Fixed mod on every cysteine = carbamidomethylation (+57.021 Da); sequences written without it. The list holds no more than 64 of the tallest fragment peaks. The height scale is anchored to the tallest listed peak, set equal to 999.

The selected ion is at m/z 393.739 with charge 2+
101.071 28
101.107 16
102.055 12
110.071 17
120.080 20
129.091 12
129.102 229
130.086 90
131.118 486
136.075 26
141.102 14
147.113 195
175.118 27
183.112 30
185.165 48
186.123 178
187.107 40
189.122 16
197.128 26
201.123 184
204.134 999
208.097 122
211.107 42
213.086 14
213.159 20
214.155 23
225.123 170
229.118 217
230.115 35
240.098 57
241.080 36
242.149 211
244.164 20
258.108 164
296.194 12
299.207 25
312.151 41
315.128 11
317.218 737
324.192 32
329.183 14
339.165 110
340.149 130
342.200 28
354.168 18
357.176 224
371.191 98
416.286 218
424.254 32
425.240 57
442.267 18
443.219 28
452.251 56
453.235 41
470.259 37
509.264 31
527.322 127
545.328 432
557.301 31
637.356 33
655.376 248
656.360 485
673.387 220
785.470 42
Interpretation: LQEVIGK
Reliability: 99%
Modified residues: none
Elemental formula: C35H63N9O11
Calculated mass: 785.4647 Da
Intensity explained: 82%
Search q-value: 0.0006
Measured neutral mass: 785.463 Da
Order not shown by the fragments: none
Annotated peaks:
- imm Q, 101.071
- imm K, 101.107
- imm E, 102.055
- y1-H2O, 129.102
- y1-NH3, 130.086
- y1, 147.113
- internal-VI-CO, 185.165
- y2-H2O, 186.123
- y2-NH3, 187.107
- internal-EV-CO, 201.123
- y2, 204.134
- internal-EV-H2O, 211.107
- internal-VI, 213.159
- a2, 214.155
- b2-NH3, 225.123
- internal-EV, 229.118
- internal-QE-CO, 230.115
- internal-QE-H2O, 240.098
- b2, 242.149
- internal-QE, 258.108
- y3-H2O, 299.207
- y3, 317.218
- internal-EVI-H2O, 324.192
- internal-QEV-H2O, 339.165
- internal-EVI, 342.200
- b3-NH3, 354.168
- internal-QEV, 357.176
- b3, 371.191
- y4, 416.286
- a4, 442.267
- b4-H2O, 452.251
- b4-NH3, 453.235
- b4, 470.259
- y5-H2O, 527.322
- y5, 545.328
- y6-H2O, 655.376
- y6-NH3, 656.360
- y6, 673.387

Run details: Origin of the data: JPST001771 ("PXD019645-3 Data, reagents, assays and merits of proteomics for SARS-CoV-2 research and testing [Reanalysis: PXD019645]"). Cell lysates digested, peptides fractionated into many fractions (possibly stable isotope labelled), analysed by LC-MS/MS on an Orbitrap Fusion Lumos; reanalysed with MaxQuant. Sample conditions: material: cells. For digestion, trypsin was used. Source instrument: Orbitrap Fusion Lumos.